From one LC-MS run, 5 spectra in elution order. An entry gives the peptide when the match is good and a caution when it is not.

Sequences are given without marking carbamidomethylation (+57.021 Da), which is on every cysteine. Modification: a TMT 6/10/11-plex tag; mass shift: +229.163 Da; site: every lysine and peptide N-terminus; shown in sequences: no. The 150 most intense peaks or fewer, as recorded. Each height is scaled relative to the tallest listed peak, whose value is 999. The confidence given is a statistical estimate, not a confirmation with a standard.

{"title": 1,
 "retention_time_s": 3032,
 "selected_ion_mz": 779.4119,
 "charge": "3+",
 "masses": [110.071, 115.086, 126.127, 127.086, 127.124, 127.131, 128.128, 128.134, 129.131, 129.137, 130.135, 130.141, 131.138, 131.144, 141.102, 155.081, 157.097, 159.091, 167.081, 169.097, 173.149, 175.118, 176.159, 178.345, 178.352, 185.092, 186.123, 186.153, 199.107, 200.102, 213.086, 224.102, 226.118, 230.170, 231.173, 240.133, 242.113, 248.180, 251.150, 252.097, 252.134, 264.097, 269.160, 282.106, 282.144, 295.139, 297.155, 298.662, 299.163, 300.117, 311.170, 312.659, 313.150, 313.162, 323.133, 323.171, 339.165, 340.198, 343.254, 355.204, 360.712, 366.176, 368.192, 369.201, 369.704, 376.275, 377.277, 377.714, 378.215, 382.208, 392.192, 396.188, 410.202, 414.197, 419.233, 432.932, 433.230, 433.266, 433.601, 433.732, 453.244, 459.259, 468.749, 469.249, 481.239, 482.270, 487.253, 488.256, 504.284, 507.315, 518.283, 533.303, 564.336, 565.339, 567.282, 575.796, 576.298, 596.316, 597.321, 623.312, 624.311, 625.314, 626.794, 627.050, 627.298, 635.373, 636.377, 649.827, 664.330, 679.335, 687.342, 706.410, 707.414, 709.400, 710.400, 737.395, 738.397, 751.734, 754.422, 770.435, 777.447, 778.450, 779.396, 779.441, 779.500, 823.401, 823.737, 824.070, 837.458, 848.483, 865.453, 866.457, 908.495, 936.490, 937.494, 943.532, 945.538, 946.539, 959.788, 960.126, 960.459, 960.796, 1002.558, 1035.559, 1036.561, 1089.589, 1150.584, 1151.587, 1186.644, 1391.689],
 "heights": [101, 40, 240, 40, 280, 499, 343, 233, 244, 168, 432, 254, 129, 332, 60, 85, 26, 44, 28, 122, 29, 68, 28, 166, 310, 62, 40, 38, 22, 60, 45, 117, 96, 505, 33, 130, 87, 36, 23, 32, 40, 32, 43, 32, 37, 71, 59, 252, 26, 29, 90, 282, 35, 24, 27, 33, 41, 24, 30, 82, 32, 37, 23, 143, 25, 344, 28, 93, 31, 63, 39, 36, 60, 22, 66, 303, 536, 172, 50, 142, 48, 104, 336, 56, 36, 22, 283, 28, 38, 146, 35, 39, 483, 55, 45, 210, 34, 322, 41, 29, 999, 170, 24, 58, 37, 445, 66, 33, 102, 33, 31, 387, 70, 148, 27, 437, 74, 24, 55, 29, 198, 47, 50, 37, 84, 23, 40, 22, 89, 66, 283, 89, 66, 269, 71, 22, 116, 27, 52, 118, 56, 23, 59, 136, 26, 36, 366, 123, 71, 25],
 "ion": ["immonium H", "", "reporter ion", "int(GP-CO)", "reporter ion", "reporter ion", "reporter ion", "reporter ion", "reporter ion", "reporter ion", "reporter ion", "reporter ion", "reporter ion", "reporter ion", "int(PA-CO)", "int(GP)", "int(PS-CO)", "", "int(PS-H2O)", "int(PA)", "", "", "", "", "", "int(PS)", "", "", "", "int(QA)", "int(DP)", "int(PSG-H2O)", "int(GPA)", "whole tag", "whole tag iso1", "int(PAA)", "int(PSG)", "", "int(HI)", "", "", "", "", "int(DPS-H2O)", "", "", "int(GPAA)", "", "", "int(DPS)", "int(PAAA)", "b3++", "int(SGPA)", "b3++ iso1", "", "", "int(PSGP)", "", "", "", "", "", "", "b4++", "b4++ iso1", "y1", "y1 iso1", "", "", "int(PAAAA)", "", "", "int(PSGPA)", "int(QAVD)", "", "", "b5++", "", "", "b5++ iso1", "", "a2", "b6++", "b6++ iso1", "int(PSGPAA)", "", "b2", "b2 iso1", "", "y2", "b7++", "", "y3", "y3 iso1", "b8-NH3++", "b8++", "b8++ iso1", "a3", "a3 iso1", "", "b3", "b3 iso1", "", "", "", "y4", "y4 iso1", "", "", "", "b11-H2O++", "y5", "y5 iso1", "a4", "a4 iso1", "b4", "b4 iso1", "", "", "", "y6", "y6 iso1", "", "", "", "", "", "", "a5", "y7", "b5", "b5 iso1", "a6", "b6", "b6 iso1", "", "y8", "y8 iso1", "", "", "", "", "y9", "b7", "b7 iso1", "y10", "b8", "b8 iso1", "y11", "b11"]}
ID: PCHIQAVDPSGPAAAAGMK, probability 99%

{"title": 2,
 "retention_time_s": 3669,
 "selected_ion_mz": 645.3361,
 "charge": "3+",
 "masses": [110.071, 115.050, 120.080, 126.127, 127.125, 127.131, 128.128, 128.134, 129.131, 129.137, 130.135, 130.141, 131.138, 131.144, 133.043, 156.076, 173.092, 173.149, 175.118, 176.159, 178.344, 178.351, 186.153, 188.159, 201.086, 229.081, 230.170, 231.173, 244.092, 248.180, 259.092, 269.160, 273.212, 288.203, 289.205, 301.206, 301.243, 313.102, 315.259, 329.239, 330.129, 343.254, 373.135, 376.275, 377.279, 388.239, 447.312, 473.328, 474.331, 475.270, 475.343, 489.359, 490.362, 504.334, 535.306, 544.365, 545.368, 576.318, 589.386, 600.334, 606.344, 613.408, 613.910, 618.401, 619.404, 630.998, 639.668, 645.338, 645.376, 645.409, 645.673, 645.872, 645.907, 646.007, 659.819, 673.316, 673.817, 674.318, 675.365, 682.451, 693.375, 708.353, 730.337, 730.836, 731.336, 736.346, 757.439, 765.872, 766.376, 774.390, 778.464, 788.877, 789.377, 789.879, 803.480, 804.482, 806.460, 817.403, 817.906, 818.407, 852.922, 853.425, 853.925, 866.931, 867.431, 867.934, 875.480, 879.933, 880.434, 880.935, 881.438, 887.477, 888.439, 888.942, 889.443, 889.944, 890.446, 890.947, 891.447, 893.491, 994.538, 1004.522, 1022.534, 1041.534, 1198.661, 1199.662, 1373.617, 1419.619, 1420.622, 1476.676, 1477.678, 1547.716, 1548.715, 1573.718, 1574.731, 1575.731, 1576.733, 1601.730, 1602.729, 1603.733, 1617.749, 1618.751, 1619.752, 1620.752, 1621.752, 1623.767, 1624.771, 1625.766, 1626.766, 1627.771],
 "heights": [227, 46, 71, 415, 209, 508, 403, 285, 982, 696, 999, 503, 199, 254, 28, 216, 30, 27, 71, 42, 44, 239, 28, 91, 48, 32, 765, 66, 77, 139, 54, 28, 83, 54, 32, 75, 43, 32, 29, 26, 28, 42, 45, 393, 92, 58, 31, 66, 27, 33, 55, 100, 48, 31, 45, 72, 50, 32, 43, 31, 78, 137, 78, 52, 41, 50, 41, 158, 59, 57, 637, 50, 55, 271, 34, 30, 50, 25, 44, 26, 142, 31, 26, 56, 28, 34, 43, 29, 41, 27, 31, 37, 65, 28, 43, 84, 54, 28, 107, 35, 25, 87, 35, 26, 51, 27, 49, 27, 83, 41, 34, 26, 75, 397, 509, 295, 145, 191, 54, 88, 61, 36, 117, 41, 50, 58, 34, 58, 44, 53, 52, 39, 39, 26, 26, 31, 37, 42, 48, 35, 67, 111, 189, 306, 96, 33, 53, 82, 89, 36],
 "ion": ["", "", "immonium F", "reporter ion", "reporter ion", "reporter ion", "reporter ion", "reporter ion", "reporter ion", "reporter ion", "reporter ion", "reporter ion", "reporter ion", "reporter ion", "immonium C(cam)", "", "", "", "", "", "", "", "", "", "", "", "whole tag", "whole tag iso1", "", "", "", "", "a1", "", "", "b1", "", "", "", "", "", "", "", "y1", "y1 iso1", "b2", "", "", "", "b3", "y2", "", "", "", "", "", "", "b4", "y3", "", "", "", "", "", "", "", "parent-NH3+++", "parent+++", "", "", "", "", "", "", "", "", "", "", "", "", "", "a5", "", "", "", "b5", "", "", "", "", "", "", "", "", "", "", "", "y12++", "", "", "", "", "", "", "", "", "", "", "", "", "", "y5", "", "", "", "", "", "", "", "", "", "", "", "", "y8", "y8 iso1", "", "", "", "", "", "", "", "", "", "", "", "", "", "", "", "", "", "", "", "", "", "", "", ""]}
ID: ASSTCPLTFENVK with a sodium ion in place of a proton (+21.982 Da); the site is not settled, probability 40%

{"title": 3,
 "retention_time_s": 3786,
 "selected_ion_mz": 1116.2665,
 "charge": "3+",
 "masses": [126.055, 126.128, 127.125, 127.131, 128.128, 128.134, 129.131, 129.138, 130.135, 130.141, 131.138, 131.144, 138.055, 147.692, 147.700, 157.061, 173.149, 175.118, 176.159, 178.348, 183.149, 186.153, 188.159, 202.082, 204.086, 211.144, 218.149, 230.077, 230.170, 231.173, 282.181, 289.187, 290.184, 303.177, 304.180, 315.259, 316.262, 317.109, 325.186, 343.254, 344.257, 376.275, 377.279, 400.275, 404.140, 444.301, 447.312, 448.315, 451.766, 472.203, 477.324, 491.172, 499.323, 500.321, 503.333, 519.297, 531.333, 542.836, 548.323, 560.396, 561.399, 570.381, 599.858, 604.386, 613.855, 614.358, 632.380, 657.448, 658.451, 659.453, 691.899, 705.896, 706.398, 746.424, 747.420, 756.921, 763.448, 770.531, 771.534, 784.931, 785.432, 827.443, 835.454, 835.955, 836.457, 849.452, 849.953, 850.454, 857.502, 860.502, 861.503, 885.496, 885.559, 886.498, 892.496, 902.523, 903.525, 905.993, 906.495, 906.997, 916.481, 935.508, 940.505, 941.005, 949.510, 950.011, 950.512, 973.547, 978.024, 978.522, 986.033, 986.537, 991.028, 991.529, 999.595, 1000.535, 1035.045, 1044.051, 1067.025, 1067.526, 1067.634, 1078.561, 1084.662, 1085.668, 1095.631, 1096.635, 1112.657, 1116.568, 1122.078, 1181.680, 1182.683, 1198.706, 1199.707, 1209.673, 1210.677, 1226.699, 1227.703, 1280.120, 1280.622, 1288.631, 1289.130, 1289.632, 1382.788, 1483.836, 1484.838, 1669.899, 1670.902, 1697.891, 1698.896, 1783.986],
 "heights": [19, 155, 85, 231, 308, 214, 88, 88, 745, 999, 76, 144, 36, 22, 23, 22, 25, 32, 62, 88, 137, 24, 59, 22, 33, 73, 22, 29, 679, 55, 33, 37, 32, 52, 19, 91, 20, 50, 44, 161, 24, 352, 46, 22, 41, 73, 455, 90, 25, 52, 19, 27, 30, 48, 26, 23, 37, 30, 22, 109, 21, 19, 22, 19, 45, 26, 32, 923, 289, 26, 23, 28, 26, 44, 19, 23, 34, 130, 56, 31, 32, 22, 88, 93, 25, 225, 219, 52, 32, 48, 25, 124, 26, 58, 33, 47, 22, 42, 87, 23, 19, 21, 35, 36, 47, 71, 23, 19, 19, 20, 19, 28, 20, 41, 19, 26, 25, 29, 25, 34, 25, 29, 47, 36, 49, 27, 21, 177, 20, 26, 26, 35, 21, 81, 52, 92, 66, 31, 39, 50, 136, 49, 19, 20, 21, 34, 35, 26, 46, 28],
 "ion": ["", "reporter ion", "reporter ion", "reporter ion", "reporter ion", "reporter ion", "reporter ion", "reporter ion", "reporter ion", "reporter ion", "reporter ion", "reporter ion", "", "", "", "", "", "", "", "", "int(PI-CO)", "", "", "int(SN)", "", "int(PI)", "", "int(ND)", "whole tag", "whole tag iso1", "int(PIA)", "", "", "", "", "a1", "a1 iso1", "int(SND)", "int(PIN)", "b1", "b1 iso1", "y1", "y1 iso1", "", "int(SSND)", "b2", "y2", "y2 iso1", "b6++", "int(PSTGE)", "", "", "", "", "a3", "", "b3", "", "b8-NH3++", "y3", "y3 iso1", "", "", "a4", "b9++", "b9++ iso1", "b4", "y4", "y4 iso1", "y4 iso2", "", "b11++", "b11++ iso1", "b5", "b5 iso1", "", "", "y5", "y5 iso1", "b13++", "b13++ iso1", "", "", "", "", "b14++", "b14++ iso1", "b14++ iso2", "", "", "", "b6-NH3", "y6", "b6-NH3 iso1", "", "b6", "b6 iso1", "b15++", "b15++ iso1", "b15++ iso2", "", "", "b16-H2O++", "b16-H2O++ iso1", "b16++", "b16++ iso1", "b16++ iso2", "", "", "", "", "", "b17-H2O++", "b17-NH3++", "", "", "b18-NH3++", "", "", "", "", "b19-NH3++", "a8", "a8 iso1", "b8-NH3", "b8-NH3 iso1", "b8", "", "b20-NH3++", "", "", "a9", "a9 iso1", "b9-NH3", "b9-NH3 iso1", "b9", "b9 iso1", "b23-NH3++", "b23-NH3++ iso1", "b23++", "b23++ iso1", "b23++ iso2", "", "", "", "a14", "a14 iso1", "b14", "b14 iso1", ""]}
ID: LTSTNRPINPSTGELSTSSSSNDIPIAK picked at isotope +1, probability 98%

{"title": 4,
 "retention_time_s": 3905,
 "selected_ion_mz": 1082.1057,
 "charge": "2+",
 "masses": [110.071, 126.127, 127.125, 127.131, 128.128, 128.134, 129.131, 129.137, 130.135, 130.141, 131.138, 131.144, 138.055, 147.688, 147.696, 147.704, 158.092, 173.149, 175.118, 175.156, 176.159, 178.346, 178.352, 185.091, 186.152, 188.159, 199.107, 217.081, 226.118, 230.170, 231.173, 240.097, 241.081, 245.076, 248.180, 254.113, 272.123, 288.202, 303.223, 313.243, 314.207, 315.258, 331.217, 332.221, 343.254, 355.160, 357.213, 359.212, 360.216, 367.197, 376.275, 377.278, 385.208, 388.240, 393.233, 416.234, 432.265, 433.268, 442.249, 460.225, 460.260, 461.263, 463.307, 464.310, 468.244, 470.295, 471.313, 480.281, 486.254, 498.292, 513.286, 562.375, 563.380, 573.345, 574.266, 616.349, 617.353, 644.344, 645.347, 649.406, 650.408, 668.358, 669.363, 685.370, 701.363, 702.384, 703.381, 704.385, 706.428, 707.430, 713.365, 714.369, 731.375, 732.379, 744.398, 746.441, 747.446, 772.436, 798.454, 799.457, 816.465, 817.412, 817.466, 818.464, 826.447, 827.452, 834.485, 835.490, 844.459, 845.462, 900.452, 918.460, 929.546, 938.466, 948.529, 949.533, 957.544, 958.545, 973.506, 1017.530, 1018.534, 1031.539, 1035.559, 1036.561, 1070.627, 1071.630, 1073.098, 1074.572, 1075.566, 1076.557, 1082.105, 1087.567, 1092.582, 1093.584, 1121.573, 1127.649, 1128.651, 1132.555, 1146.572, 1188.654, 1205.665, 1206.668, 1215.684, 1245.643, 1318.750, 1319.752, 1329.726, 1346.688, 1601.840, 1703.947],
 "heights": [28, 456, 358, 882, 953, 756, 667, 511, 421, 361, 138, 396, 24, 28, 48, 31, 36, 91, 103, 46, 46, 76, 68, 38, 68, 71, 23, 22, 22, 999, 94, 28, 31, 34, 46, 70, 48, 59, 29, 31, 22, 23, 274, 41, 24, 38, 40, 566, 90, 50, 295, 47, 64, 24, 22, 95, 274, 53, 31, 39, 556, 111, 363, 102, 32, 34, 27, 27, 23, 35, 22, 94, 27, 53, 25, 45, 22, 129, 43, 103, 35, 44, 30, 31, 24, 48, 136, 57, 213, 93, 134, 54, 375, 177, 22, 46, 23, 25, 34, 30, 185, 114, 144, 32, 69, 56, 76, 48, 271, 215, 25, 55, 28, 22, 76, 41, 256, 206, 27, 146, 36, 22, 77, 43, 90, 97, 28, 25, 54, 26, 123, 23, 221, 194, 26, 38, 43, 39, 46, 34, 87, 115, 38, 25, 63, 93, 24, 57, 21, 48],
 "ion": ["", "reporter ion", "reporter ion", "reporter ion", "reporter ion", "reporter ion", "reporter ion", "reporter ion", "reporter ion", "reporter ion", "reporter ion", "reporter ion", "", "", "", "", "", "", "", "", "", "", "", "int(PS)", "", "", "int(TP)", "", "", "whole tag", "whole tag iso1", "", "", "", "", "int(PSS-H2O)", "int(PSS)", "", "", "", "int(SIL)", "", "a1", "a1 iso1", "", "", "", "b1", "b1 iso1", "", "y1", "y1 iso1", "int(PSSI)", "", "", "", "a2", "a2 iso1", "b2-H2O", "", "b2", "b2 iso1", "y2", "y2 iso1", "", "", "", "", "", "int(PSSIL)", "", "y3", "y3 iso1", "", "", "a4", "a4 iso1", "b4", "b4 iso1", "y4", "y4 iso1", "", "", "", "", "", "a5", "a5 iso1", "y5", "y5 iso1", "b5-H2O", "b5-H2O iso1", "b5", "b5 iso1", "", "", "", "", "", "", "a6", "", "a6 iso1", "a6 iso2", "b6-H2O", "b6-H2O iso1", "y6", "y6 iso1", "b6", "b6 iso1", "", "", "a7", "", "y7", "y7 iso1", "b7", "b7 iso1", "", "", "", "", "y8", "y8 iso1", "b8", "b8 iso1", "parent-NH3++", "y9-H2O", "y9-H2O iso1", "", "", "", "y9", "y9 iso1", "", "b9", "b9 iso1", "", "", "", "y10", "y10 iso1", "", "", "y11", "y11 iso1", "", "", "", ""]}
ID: ETPSSILLGSNQGSVSK picked at isotope +1, probability 99%

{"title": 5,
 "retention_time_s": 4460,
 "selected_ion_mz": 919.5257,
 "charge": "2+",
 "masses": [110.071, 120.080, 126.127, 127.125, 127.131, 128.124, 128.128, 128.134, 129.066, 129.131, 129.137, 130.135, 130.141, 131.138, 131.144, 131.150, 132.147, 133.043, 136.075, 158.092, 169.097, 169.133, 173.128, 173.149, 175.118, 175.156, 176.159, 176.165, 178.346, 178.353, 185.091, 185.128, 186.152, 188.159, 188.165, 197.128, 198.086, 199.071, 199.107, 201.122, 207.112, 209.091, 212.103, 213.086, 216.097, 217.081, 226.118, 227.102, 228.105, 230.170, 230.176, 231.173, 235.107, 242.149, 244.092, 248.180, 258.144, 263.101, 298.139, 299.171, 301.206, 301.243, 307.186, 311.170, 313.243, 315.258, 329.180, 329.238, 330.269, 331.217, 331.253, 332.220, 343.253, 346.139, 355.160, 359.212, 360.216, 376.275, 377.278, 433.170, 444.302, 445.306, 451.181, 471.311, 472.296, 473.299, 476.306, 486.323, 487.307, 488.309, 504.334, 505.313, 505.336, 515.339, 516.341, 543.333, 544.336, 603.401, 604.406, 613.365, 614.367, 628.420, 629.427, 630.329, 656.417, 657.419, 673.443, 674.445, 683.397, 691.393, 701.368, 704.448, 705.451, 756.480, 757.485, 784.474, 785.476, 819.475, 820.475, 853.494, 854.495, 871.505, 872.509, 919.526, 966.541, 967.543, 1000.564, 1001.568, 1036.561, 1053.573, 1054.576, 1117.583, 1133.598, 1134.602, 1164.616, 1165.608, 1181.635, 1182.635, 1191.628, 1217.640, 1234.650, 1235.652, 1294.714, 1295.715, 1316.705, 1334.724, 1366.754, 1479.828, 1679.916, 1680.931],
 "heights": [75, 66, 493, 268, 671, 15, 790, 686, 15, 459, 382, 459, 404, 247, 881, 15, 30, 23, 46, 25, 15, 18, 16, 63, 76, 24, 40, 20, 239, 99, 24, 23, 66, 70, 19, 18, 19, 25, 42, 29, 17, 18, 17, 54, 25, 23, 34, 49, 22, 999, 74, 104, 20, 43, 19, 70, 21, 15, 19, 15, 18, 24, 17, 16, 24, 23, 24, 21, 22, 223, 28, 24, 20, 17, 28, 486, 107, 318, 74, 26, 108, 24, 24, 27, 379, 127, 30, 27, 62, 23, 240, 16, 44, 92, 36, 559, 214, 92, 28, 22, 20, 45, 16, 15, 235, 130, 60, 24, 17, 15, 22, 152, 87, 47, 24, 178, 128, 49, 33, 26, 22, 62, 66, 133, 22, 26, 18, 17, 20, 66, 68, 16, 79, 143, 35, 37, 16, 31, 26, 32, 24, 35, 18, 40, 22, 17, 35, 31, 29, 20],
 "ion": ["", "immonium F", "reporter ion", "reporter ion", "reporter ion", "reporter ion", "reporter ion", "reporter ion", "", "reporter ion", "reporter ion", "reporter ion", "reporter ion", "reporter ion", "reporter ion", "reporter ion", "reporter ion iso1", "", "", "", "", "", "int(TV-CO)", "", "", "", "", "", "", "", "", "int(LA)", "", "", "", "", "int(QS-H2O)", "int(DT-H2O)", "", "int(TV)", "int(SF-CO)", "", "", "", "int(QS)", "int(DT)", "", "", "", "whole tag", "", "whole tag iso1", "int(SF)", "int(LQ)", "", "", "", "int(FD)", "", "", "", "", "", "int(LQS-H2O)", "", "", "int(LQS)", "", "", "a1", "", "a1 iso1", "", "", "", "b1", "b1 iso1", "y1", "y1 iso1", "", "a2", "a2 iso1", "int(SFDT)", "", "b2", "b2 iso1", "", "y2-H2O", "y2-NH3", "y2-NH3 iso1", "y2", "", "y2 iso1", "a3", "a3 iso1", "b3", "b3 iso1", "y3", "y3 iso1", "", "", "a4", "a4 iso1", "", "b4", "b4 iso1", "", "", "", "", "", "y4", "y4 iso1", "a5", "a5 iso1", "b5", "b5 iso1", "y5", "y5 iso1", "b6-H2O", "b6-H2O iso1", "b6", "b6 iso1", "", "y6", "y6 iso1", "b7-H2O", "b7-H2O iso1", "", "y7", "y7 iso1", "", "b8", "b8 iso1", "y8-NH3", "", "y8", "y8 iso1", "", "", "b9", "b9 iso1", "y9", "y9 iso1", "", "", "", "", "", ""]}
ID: ELALQSFDTVQK picked at isotope +1, probability 99%

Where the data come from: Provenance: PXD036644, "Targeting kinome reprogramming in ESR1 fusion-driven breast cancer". The study covers Homo sapiens and Mus musculus. Conditions of this sample: material: patient-derived xenograft tumor; clinical group: ER-positive breast cancer; fraction: 05. Proteins were subjected to digestion with trypsin. Fragmentation was carried out by HCD, with LTQ Orbitrap as the instrument.